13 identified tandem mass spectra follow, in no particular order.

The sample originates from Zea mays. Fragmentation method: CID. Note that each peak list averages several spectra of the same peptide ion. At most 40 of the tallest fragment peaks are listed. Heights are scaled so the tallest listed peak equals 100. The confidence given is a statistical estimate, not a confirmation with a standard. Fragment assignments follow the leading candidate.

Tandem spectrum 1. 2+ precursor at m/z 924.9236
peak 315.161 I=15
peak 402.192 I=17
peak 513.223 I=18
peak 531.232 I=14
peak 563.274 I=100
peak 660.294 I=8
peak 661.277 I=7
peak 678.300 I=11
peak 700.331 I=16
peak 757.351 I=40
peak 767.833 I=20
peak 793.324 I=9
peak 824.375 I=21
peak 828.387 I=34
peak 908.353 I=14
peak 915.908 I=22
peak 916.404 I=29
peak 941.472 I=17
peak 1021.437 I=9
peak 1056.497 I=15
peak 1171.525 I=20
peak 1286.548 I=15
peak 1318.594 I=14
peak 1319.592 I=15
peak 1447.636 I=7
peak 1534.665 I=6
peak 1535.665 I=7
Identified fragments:
315.161  b3
402.192  b4
513.223  b5-H2O
531.232  b5
563.274  y5
660.294  b6-H2O
661.277  b6-NH3
678.300  b6
700.331  y6
757.351  y7
767.833  y14^2+
793.324  b7
824.375  y15^2+
828.387  y8
908.353  b8
915.908  precursor-H2O^2+
916.404  precursor-NH3^2+
941.472  y9
1021.437  b9
1056.497  y10
1171.525  y11
1286.548  b12
1318.594  y12
1319.592  y12 iso1
1447.636  y13
1534.665  y14
1535.665  y14 iso1
Top hit: SNLSEFDDLAGHPGFDK
Probability: 99%
Modified residues: none
Monoisotopic mass: 1847.8326 Da
Explained intensity: 100%

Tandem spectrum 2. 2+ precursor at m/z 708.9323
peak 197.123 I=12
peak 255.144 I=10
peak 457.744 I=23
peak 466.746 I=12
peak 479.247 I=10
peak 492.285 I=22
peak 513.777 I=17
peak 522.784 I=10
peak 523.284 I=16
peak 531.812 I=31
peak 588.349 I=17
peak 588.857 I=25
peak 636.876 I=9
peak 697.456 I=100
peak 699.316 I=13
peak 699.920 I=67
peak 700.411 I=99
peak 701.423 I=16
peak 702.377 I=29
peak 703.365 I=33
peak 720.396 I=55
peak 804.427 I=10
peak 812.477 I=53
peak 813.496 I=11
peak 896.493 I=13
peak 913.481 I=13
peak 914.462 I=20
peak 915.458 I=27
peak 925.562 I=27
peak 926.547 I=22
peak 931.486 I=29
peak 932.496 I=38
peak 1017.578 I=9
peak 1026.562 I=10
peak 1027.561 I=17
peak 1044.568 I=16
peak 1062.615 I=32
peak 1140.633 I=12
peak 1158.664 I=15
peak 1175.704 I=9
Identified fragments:
479.247  internal LHLD
492.285  b4
513.777  b9-H2O^2+
522.784  b9^2+
531.812  y9^2+
588.349  y10^2+
697.456  y6
699.920  precursor-H2O^2+
700.411  precursor-NH3^2+
702.377  b6-H2O
703.365  b6-NH3
720.396  b6
812.477  y7
913.481  b8-H2O
914.462  b8-NH3
925.562  y8
931.486  b8
1026.562  b9-H2O
1044.568  b9
1062.615  y9
1140.633  b10-NH3
1158.664  y10-NH3
1175.704  y10
Top hit: QLLHLDPNLLIK
Probability: 99%
Modified residues: none
Monoisotopic mass: 1415.8500 Da
Explained intensity: 72%

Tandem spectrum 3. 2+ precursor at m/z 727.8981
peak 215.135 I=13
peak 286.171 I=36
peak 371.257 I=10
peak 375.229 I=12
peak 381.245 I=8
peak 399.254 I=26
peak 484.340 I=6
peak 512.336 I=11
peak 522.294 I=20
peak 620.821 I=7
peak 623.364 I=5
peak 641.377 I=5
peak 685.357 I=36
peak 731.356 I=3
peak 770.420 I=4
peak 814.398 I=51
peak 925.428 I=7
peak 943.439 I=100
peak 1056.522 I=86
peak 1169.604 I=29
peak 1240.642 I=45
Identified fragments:
215.135  b2
286.171  b3
371.257  a4
375.229  y3
381.245  b4-H2O
399.254  b4
484.340  a5
512.336  b5
522.294  y4
620.821  y10^2+
623.364  b6-H2O
641.377  b6
685.357  y5
770.420  b7
814.398  y6
925.428  y7-H2O
943.439  y7
1056.522  y8
1169.604  y9
1240.642  y10
Top hit: TIALLEEYFSIR
Probability: 99%
Modified residues: none
Monoisotopic mass: 1453.7817 Da
Explained intensity: 99%

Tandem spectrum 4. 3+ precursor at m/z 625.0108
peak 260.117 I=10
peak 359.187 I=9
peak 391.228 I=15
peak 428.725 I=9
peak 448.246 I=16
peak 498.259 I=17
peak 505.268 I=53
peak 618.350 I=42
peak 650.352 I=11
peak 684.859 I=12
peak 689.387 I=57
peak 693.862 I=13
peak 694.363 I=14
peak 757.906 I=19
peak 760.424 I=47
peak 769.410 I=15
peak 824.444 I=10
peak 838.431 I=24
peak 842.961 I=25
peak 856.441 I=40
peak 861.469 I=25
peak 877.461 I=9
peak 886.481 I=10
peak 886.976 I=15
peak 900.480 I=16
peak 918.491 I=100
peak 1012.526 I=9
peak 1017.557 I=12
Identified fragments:
260.117  b3
359.187  b4
391.228  y3
428.725  b9^2+
448.246  y4
498.259  b11-NH3^2+
505.268  y5
618.350  y6
689.387  y7
693.862  y15^2+
694.363  y15^2+ iso1
757.906  y16^2+
760.424  y8
769.410  b8
838.431  b9-H2O
842.961  y18^2+
856.441  b9
861.469  y9
877.461  y19-H2O^2+
886.481  y19^2+
886.976  y19^2+ iso1
900.480  y10-H2O
918.491  y10
1012.526  b11
1017.557  y11
Top hit: TSAVKPGQSVGTAAIGGPFK
Probability: 99%
Modified residues: none
Monoisotopic mass: 1872.0105 Da
Explained intensity: 95%

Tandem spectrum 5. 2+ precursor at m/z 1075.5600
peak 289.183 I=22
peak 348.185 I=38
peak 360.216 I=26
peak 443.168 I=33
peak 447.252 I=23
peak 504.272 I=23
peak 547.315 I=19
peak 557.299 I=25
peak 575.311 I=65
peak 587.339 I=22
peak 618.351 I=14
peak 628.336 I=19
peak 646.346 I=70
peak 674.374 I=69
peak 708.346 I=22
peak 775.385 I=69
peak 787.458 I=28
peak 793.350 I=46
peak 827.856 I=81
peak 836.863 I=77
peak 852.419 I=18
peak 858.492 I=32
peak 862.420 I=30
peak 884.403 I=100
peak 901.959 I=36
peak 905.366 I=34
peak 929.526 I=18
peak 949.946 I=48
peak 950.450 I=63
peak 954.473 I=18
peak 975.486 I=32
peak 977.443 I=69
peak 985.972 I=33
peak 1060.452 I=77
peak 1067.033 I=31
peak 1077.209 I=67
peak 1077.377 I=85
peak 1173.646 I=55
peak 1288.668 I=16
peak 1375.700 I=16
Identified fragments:
289.183  y3
348.185  b3
360.216  y4
447.252  b4
504.272  b5
547.315  a6
557.299  b6-H2O
575.311  b6
587.339  y7
618.351  a7
628.336  b7-H2O
646.346  b7
674.374  y8
775.385  b8
787.458  y9
852.419  y19^2+
858.492  y10
862.420  b9
901.959  y20^2+
929.526  y11
975.486  y21^2+
977.443  b10
1067.033  precursor-NH3^2+
1173.646  y13
1288.668  y14
1375.700  y15
Top hit: SLFVGAAESDPFAAISGAVAAAK
Probability: 99%
Modified residues: none
Monoisotopic mass: 2149.1055 Da
Explained intensity: 53%

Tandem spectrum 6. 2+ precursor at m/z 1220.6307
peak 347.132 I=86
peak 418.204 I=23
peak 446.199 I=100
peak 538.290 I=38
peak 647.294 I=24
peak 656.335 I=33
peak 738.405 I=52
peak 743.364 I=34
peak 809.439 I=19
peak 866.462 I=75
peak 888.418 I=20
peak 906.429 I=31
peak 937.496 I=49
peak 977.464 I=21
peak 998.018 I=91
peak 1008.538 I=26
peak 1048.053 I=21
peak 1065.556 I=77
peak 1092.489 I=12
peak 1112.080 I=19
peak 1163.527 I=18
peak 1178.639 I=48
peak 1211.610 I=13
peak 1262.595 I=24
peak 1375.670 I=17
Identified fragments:
347.132  b3
418.204  a4
446.199  b4
538.290  y4
647.294  internal PLSYAD
656.335  b6
738.405  y6
743.364  b7
809.439  y7
866.462  y8
888.418  b8-H2O
906.429  b8
937.496  y9
977.464  b9
998.018  y20^2+
1008.538  y10
1065.556  y11
1092.489  b10
1163.527  b11
1178.639  y12
1211.610  precursor-H2O^2+
1262.595  b12
1375.670  b13
Top hit: SMQVPLSYADAVIGAAGASISYIR
Probability: 99%
Modified residues: none
Monoisotopic mass: 2439.2468 Da
Explained intensity: 96%

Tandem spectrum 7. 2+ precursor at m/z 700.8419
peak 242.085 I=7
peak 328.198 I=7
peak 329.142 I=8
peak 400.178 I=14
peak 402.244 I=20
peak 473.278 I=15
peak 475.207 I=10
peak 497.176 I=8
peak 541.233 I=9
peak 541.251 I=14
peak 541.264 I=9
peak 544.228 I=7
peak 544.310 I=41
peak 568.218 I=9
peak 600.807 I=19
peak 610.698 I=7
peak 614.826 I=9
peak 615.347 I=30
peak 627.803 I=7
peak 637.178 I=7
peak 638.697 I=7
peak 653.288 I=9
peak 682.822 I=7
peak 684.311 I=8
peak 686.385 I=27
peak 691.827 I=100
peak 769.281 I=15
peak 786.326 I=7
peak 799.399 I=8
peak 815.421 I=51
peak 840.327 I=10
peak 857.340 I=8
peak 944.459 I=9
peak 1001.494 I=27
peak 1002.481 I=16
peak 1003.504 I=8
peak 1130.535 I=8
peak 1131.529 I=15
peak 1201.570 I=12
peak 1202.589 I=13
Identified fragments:
329.142  internal AAEG
400.178  b4
402.244  y4
473.278  y5
544.310  y6
568.218  b6-H2O
615.347  y7
627.803  y14-H2O^2+
686.385  y8
691.827  precursor-H2O^2+
769.281  b8-NH3
786.326  b8
815.421  y9
840.327  b9-NH3
857.340  b9
944.459  y10
1001.494  y11
1002.481  y11 iso1
1130.535  y12
1201.570  y13
1202.589  y13 iso1
Top hit: QAAEGEEAAAAAVGR
Probability: 99%
Modified residues: none
Monoisotopic mass: 1399.6692 Da
Explained intensity: 72%

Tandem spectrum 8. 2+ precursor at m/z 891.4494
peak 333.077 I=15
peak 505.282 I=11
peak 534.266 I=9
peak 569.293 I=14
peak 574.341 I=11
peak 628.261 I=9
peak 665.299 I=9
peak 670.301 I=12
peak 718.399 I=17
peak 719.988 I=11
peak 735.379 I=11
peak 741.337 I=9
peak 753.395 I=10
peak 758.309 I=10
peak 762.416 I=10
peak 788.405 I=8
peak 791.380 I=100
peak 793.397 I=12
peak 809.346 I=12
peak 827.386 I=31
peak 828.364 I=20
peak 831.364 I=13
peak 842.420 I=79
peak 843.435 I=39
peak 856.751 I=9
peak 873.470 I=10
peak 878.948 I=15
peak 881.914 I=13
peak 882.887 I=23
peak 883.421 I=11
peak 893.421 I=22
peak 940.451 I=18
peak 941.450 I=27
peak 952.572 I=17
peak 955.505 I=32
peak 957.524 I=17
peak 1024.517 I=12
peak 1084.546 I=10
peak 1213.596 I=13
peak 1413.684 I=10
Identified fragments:
534.266  y9-NH3^2+
569.293  b6
791.380  y14^2+
809.346  b8-H2O
827.386  b8
842.420  y7
843.435  y7 iso1
940.451  b9
955.505  y8
1084.546  y9
1213.596  y10
1413.684  y12
Top hit: SLPAEAEEIPNQVQEK
Probability: 90%
Modified residues: none
Monoisotopic mass: 1780.8843 Da
Explained intensity: 50%

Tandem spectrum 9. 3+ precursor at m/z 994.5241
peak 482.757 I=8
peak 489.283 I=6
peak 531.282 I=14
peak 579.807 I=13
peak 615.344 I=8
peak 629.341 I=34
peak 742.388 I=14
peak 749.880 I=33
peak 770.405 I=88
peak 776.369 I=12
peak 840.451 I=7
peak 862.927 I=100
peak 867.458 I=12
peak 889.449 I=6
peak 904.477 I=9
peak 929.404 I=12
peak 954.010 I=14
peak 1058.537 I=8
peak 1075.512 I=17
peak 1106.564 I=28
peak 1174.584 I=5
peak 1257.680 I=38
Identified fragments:
482.757  b9^2+
531.282  b10^2+
579.807  b11^2+
629.341  b12^2+
742.388  b14^2+
749.880  y13^2+
770.405  b7
776.369  y6
840.451  b16^2+
862.927  y15^2+
867.458  b8
889.449  y7
904.477  b17^2+
954.010  b18^2+
1075.512  y9
1106.564  y20^2+
1174.584  y10
1257.680  b12
Top hit: RLEAQTAPPPPVPEPVQVGEITEEELR
Probability: 90%
Modified residues: none
Monoisotopic mass: 2980.5506 Da
Explained intensity: 93%

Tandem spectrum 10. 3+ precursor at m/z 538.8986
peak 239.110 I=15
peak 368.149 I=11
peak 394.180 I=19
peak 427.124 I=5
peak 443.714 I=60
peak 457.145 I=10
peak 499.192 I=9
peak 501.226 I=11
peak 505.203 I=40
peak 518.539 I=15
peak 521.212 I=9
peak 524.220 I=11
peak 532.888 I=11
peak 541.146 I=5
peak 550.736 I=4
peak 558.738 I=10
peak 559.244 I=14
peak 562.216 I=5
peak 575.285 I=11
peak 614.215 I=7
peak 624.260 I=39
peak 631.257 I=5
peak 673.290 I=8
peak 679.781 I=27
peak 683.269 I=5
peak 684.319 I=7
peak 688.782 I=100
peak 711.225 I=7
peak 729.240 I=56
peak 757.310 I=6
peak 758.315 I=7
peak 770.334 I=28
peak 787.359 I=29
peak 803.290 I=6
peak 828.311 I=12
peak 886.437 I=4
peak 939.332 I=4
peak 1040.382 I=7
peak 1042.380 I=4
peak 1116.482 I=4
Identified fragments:
239.110  b2
368.149  b3
394.180  y6^2+
443.714  y7^2+
457.145  internal PDED
499.192  b4
501.226  y8^2+
505.203  y12^3+
532.888  precursor-H2O^3+
558.738  y9^2+
575.285  y4
614.215  b5
624.260  y10^2+
673.290  y5-NH3
679.781  y11-H2O^2+
688.782  y11^2+
711.225  b6-H2O
729.240  b6
757.310  y12^2+
770.334  y6-NH3
787.359  y6
828.311  b7
886.437  y7
1040.382  b9
1116.482  y9
Top hit: THEMDDVPDEDRR
Probability: 99%
Modified residues: none
Monoisotopic mass: 1613.6740 Da
Explained intensity: 84%

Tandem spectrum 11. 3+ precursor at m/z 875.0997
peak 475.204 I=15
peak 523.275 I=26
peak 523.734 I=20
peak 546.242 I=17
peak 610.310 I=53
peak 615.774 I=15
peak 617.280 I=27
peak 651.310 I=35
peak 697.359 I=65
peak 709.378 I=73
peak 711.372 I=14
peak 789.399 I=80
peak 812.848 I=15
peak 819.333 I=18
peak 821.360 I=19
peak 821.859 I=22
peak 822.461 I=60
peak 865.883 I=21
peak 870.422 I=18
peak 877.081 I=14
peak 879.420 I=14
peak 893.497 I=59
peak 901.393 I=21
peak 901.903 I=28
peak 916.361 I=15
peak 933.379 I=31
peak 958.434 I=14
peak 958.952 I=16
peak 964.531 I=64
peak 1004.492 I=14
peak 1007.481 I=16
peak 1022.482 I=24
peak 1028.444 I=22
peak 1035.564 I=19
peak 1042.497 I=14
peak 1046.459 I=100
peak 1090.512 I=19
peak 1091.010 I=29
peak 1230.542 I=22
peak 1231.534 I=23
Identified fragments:
475.204  b5
523.275  y5
546.242  b6
610.310  y6
617.280  b7
697.359  y15^2+
709.378  y7
789.399  y17^2+
819.333  b9
822.461  y8
893.497  y9
916.361  b10-NH3
933.379  b10
964.531  y10
1028.444  b11-H2O
1035.564  y11
1046.459  b11
1230.542  b13
1231.534  b13 iso1
Top hit: TASQSAAN(+0.98)SNLPSPSSSAAALVSAFASK
Probability: 85%
Next best: TASQSAANSN(+0.98)LPSPSSSAAALVSAFASK - 15%
The fragments leave the site open.
Modified residues: deamidation on N8
Monoisotopic mass: 2622.2773 Da
Explained intensity: 66%

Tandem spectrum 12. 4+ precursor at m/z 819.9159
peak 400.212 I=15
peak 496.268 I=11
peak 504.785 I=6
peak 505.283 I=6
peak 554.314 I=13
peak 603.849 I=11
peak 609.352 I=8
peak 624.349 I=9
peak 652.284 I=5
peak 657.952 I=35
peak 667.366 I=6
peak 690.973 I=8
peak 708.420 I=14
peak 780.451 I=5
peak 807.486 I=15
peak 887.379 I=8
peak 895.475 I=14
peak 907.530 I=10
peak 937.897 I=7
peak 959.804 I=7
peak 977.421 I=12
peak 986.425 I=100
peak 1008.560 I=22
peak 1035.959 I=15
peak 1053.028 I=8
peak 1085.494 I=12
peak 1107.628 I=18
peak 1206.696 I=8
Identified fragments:
400.212  b4
496.268  internal PGLLD
609.352  internal PGLLDL
624.349  y5
657.952  y18^3+
667.366  b7
690.973  y19^3+
780.451  b8
887.379  y16^2+
895.475  b9
937.897  y17^2+
959.804  y27^3+
977.421  y18-H2O^2+
986.425  y18^2+
1008.560  b10
1035.959  y19^2+
1085.494  y20^2+
1107.628  b11
1206.696  b12
Top hit: SLAQPGLLDLVVVPTSGDVSMEDVDDHRPSK
Probability: 90%
Modified residues: none
Monoisotopic mass: 3275.6344 Da
Explained intensity: 78%

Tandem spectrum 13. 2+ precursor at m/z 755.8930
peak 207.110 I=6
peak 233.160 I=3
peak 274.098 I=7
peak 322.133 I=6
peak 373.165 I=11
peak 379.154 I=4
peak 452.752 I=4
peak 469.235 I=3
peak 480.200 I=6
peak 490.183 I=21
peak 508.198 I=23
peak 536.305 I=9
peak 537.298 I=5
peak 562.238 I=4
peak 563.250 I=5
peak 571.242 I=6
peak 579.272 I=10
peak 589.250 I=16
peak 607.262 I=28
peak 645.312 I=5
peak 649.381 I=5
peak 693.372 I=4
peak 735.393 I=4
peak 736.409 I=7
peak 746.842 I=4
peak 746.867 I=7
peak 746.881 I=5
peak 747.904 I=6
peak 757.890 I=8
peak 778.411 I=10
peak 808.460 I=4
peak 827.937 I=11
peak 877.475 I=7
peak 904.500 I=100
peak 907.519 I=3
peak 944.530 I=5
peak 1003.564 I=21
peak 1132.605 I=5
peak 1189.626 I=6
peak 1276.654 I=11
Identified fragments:
207.110  a2
274.098  internal SGE
322.133  b3
373.165  internal SGEV
379.154  b4
452.752  y8^2+
480.200  a5
490.183  b5-H2O
508.198  b5
579.272  a6
589.250  b6-H2O
607.262  b6
645.312  internal PASLFE
649.381  y5
736.409  y6
746.881  precursor-H2O^2+
904.500  y8
1003.564  y9
1132.605  y10
1189.626  y11
1276.654  y12
Top hit: SFSGEVPASLFELK
Probability: 99%
Modified residues: none
Monoisotopic mass: 1509.7715 Da
Explained intensity: 74%